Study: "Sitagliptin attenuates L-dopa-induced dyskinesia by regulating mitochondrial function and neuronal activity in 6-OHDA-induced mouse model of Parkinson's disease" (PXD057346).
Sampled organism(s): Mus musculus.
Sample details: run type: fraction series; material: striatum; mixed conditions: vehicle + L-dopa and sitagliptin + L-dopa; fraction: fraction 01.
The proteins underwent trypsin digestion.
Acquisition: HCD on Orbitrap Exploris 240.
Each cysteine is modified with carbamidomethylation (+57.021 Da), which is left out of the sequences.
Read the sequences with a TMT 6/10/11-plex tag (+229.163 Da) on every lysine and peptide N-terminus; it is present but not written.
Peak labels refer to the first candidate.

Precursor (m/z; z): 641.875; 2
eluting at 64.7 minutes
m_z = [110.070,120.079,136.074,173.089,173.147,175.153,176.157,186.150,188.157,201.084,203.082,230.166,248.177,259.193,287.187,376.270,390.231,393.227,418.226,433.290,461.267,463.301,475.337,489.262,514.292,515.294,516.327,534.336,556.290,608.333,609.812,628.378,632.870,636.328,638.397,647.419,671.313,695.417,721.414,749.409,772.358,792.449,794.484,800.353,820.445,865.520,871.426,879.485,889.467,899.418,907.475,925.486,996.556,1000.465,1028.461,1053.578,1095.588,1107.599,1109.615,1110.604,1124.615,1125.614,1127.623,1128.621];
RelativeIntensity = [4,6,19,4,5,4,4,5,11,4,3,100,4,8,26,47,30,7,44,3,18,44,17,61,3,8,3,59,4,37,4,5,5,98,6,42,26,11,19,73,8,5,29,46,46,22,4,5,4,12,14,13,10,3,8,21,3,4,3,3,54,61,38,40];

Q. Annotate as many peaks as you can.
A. 376.270 y1; 463.301 y2; 534.336 y3; 647.419 y4; 794.484 y5; 865.520 y6; 996.556 y7; 287.187 b1; 418.226 b2; 489.262 b3; 636.328 b4; 749.409 b5; 820.445 b6; 907.475 b7; 516.327 y3-H2O; 889.467 b7-H2O; 259.193 a1; 390.231 a2; 461.267 a3; 608.333 a4; 721.414 a5; 792.449 a6; 879.485 a7; 632.870 prec-H2O^2; 203.082 internal MA; 120.079 immonium F; 230.166 whole tag

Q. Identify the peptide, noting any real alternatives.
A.
1) GMAFLASK (0.99)

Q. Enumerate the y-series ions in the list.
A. y1, y2, y3, y4, y5, y6 and y7.

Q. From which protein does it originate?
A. Mast/stem cell growth factor receptor Kit (Kit, P05532), residues 781 to 788 (shared; other genes: 1).

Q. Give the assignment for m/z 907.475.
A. m/z 907.475 corresponds to b7, i.e. the first 7 residues (GMAFLAS), charge 1+.